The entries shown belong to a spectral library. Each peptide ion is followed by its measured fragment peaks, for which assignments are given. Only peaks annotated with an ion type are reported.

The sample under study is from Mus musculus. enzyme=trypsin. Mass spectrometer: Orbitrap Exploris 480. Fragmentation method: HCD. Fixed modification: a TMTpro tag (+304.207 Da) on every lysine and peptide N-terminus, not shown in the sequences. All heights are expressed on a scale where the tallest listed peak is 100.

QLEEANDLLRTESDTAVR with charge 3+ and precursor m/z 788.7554
158.09	12	y1-NH3+
173.09	4	int. TA
175.12	85	y1+
257.16	15	y2-NH3+
274.19	5	y2+
305.22	7	whole tag
345.23	4	y3+
405.28	7	a1+
428.27	4	y4-H2O+
433.28	25	b1+
446.28	100	y4+
544.28	4	y5-NH3+
546.36	16	b2+
630.85	35	y11++
631.36	49	y11++ isotope
648.34	19	y6+
675.41	21	b3+
743.92	3	b10++
777.38	8	y7+
780.91	10	y14++
783.08	4	parent-NH3+++
804.45	13	b4+
845.43	6	y15++
845.93	11	y15++ isotope
860.42	3	y8-H2O+
875.49	9	b5+
878.43	21	y8+
959.99	14	b14++
989.53	4	b6+
1002.01	7	b15-NH3++
1010.52	4	b15++
1017.50	16	y9-NH3+
1046.04	3	b16++
1104.57	80	b7+
1130.59	8	y10-NH3+
1131.59	11	y10-NH3+ isotope
1217.64	3	b8+
1243.68	4	y11-NH3+
1260.70	4	y11+
1261.70	4	y11+ isotope
1358.71	5	y12-NH3+
1359.71	5	y12-NH3+ isotope
1801.87	4	y16-NH3+
Match probability: 0.99

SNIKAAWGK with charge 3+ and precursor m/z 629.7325
305.22	61	whole tag
392.25	28	b1+
451.32	55	y1+
506.29	48	b2+
508.35	100	y2+
526.35	28	b4++
561.87	55	b5++
575.39	8	int. KAA
591.38	28	a3+
597.38	57	b6++
619.38	45	b3+
634.91	16	y6++
690.42	25	b7++
691.45	11	y7++
694.43	93	y3+
748.47	14	y8++
765.47	69	y4+
836.50	72	y5+
1051.69	13	b4+
1122.72	8	b5+
1193.76	8	b6+
Match probability: 0.99

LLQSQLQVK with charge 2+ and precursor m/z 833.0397
216.10	8	int. QS
242.15	12	int. LQ
305.22	47	whole tag
329.18	6	int. LQS
390.31	33	a1+
418.30	100	b1+
451.32	78	y1+
457.25	8	int. LQSQ
503.39	8	a2+
531.39	77	b2+
550.39	44	y2+
631.45	9	a3+
659.45	53	b3+
661.42	11	y3-NH3+
678.45	42	y3+
718.49	6	a4+
746.48	32	b4+
791.54	39	y4+
824.52	7	parent-NH3++
846.55	12	a5+
856.53	16	b5-H2O+
874.54	60	b5+
919.60	14	y5+
959.63	6	a6+
987.62	42	b6+
989.61	7	y6-NH3+
1006.63	42	y6+
1087.70	7	a7+
1098.66	6	b7-NH3+
1115.69	45	b7+
1134.69	23	y7+
1214.75	17	b8+
1247.77	12	y8+
Match probability: 0.99

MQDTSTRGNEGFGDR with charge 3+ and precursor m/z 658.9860
120.08	18	imm F
158.09	21	y1-NH3+
171.08	5	int. TS-H2O
175.12	100	y1+
189.09	4	int. TS
244.10	4	int. QD
273.12	5	y2-NH3+
290.15	4	y2+
305.22	7	whole tag
330.14	10	y3-NH3+
347.17	9	y3+
436.26	15	b1+
494.24	5	y4+
533.25	3	y5-H2O+
534.24	4	y5-NH3+
551.26	33	y5+
564.32	6	b2+
598.28	6	y11++
648.81	89	y12++
652.98	5	parent-H2O+++
662.29	3	y6-H2O+
679.35	36	b3+
680.31	6	y6+
706.32	5	y13++
741.36	11	b11++
761.35	3	y14-H2O++
770.35	4	y14++
770.85	4	y14++ isotope
777.32	4	y7-NH3+
780.40	6	b4+
794.35	8	y7+
814.90	4	b12++
833.36	6	y8-H2O+
851.37	35	y8+
867.43	4	b5+
900.91	15	b14++
901.41	23	b14++ isotope
990.45	8	y9-NH3+
1091.50	8	y10-NH3+
1178.53	9	y11-NH3+
1279.58	8	y12-NH3+
1394.60	4	y13-NH3+
1395.62	6	y13-NH3+ isotope
1522.67	7	y14-NH3+
Match probability: 0.99

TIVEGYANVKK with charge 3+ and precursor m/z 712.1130
136.08	60	imm Y
305.22	82	whole tag
378.27	13	a1+
406.27	89	b1+
442.32	9	y2++
442.82	10	y2++ isotope
451.32	87	y1+
491.36	18	a2+
501.34	15	b2-H2O+
519.35	100	b2+
548.88	12	y4++
590.42	13	a3+
618.42	67	b3+
694.44	21	y7++
694.94	23	y7++ isotope
706.44	10	parent-NH3+++
747.46	66	b4+
804.48	64	b5+
808.50	12	y9++
809.00	14	y9++ isotope
842.51	13	b10++
865.04	11	y10++
883.63	33	y2+
939.56	20	a6+
967.55	36	b6+
982.70	17	y3+
1038.59	27	b7+
1039.59	29	b7+ isotope
1096.74	26	y4+
1152.63	27	b8+
1153.63	36	b8+ isotope
1167.78	19	y5+
1168.78	26	y5+ isotope
1251.70	14	b9+
1387.87	19	y7+
1388.87	25	y7+ isotope
1516.91	11	y8+
1517.91	18	y8+ isotope
Match probability: 0.99

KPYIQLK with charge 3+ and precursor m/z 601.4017
136.08	19	imm Y
305.22	74	whole tag
369.27	50	b1++
374.21	7	int. PYI
451.32	100	y1+
499.32	25	b3++
502.27	14	int. PYIQ
555.87	26	b4++
564.41	48	y2+
615.36	13	int. PYIQL
619.90	30	b5++
675.44	11	y3-NH3+
692.47	40	y3+
709.53	15	a1+
737.52	42	b1+
805.55	25	y4+
980.61	9	b3-NH3+
997.64	8	b3+
1065.67	98	y6+
1110.73	7	b4+
Match probability: 0.99